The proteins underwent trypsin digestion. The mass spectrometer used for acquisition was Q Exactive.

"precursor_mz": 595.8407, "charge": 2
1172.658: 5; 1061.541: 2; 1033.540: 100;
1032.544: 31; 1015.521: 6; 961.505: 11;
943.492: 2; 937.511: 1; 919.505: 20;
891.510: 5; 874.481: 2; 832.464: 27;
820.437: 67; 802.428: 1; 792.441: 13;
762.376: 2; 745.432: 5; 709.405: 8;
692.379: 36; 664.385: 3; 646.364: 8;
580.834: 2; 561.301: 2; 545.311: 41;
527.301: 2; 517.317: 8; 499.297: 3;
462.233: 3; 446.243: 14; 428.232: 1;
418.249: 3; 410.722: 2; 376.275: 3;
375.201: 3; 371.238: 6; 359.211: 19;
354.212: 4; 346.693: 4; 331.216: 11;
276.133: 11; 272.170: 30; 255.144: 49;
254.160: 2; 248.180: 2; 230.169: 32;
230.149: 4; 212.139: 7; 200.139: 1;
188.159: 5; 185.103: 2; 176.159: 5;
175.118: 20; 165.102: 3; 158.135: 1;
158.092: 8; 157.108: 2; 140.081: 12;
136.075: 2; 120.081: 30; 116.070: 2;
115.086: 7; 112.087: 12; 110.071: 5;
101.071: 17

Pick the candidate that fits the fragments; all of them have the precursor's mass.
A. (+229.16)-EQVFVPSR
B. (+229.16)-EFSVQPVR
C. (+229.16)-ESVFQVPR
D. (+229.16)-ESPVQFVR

(+229.16)-ESVFQVPR (C).

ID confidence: 0.99
What each peak is: imm Q = 101.07, imm R-NH3 = 112.09, imm F = 120.08, y1-H2O = 157.11, y1-NH3 = 158.09, y1 = 175.12, intact tag = 230.17, y2-H2O = 254.16, y2-NH3 = 255.14, y2 = 272.17, int FQ = 276.13, a1 = 331.22, y3-NH3 = 354.21, b1 = 359.21, y3 = 371.24, int VFQ = 375.20, a2 = 418.25, b2-H2O = 428.23, b2 = 446.24, int SVFQ = 462.23, y4 = 499.30, a3 = 517.32, b3-H2O = 527.30, b3 = 545.31, y5 = 646.36, a4 = 664.39, b4 = 692.38, y6 = 745.43, a5 = 792.44, b5-H2O = 802.43, b5 = 820.44, y7 = 832.46, a6 = 891.51, b6 = 919.51